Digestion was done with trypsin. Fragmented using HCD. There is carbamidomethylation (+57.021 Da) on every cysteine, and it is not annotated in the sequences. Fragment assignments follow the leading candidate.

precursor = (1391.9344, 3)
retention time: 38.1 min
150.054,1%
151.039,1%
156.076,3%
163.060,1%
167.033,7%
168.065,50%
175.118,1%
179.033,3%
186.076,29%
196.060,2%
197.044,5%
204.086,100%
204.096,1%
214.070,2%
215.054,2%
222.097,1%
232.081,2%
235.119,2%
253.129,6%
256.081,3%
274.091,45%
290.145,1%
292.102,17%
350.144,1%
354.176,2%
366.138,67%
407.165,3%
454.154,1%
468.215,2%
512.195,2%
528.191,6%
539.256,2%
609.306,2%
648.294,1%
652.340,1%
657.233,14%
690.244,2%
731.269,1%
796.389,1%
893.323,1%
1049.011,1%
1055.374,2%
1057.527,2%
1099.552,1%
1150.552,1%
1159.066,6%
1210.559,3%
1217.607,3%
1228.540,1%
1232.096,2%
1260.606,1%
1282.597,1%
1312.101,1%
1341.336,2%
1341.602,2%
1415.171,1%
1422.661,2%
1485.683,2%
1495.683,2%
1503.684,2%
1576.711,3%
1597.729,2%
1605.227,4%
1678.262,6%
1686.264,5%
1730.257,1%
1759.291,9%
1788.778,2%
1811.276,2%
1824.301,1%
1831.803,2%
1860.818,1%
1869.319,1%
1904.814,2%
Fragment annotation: none made
Best candidate: no reliable match